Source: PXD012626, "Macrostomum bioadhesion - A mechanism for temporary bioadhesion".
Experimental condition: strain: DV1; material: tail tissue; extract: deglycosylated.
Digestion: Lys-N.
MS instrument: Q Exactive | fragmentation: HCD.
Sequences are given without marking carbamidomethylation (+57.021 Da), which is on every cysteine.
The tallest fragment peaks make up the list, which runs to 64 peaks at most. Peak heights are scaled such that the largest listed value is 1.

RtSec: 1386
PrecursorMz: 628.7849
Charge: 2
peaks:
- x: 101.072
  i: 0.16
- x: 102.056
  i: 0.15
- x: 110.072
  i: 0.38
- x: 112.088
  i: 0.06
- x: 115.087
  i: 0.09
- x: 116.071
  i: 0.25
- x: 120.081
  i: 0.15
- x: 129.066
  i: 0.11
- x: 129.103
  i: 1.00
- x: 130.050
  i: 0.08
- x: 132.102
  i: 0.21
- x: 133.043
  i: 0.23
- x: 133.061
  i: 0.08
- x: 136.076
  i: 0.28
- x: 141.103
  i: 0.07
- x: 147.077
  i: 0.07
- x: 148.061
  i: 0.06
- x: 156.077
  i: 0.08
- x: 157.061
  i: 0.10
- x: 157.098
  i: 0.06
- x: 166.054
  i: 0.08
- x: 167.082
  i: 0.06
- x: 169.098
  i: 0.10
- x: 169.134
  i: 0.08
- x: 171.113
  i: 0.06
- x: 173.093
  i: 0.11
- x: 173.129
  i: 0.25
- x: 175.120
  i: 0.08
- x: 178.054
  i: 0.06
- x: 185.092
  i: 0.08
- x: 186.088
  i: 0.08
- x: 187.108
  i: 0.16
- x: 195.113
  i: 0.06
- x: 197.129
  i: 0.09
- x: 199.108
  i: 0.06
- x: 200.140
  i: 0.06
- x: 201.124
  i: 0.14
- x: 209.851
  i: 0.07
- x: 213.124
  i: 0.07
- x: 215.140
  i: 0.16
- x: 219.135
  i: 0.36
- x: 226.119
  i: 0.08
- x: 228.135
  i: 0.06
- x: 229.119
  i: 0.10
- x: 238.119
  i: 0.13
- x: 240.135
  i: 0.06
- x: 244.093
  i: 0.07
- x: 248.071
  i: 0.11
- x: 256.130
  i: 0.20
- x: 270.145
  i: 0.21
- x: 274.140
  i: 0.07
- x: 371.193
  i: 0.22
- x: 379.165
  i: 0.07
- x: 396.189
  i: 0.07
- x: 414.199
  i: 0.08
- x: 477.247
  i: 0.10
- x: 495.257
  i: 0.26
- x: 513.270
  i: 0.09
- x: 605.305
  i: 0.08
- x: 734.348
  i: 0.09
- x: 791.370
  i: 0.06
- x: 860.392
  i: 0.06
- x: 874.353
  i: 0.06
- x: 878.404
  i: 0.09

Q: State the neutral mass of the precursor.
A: Result 1255.555 Da; calc: (m/z − 1.00728) × 2.

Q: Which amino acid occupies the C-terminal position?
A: L/I, leucine or isoleucine.

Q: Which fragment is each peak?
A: immonium Q (101.07), immonium E (102.06), y1 (132.10), immonium C(cam) (133.04), immonium Y (136.08), y2-18 (201.12), y2 (219.14), y3 (379.17), b8^2 (396.19), b4 (477.25), b6 (605.31), b7 (734.35), b8 (791.37), b9-18 (860.39), b9 (878.40)

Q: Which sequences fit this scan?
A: KYGQGAEGSCSI
Certainty: 0.99
Not ruled out: n/a

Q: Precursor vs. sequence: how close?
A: Theory gives m/z 628.7824; the error is then +3.9 ppm.

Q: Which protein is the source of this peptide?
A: WSC domain-containing protein (BOX15_Mlig032065g1, A0A267G580), residues 502 to 513 (other genes whose proteins hold it: 4).

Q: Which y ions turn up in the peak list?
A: y1, y2 and y3.

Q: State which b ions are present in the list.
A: b4, b6, b7, b8 and b9.